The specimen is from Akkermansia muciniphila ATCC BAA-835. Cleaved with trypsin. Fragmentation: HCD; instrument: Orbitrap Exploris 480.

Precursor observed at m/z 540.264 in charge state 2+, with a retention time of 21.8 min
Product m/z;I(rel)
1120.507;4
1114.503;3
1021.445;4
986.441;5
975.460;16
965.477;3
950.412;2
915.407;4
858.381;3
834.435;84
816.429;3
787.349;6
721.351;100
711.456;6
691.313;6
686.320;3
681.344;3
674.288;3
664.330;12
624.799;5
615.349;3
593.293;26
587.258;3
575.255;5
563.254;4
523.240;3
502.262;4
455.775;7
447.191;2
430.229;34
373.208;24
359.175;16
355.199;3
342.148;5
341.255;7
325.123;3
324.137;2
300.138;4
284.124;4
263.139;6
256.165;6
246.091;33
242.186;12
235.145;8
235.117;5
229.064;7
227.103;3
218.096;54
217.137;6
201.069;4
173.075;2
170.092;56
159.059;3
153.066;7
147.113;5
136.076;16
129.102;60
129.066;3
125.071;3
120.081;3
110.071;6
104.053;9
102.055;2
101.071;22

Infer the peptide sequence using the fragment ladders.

The precursor ion at m/z 540.264 carries charge 2+, so its neutral mass is 1078.513 Da.

Stepping through the y ions from the C-terminus, beginning from water plus a proton (19.018):
y1 147.113: +128.095 = K
y3 373.208: +226.095 = a mass that would fit E + P
y4 430.229: +57.021 = G
y5 593.293: +163.064 = Y
y6 664.330: +71.037 = A
y7 721.351: +57.021 = G
y8 834.435: +113.084 = L/I
y9 965.477: +131.042 = M
What remains between the final y ion and the whole peptide (MH+)? 114.04 = N

For the b series, read from the N-terminus and start from a proton (1.007):
b2 246.091: +245.084 = a mass that would fit M + N
b3 359.175: +113.084 = L/I

Reading, N- to C-terminus: NMLGAYG[226.095 Da]K (unresolved stretches are given as masses). Any L could be I.

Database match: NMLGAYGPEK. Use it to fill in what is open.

Gap 226.095 -> PE (226.095)
Total: 1078.512 Da calculated, 1078.513 Da from the precursor.

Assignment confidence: 99%
Identified fragments: 101.07 = internal GA-CO, 102.06 = imm. E, 104.05 = imm. M, 129.07 = internal GA, 129.10 = y1-H2O, 136.08 = imm. Y, 147.11 = y1, 218.10 = a2, 227.10 = internal PE, 229.06 = b2-NH3, 246.09 = b2, 284.12 = internal GPE, 342.15 = b3-NH3, 355.20 = y3-H2O, 359.18 = b3, 373.21 = y3, 430.23 = y4, 447.19 = internal YGPE, 593.29 = y5, 664.33 = y6, 721.35 = y7, 787.35 = b8-NH3, 816.43 = y8-H2O, 834.44 = y8, 915.41 = b9-H2O, 965.48 = y9